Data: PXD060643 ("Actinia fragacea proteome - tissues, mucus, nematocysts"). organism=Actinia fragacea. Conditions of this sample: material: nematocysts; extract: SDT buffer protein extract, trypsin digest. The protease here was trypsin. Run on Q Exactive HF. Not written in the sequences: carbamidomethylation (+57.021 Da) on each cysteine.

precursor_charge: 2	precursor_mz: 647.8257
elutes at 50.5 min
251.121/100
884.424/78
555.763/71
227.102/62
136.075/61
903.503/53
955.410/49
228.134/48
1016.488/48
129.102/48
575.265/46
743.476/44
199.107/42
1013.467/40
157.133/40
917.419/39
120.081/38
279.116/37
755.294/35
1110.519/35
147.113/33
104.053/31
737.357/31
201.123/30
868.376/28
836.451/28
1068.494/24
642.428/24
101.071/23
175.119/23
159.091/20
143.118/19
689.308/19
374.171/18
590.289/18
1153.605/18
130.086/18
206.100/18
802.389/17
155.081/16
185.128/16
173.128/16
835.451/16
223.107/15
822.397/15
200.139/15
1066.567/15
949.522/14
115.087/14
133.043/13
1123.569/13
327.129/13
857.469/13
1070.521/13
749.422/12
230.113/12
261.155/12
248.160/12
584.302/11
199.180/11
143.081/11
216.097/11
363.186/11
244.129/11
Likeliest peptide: ALPEFFNSQNK
Confidence in the match: near certain
Chemical formula: C59H87N15O18
Precursor mass error: +1.2 ppm
Precursor neutral mass: 1293.637 Da
Identified fragments:
ion	m/z
Q immonium	101.071
F immonium	120.081
y_1-H2O	129.102
y_1-NH3	130.086
y_1	147.113
a_2	157.133
b_2	185.128
y_2-NH3	244.129
y_2	261.155
internal-PEF	374.171
y_9++	555.763
y_5	590.289
y_6	737.357
y_7	884.424
y_8	1013.467
b_9-H2O	1016.488
y_9	1110.519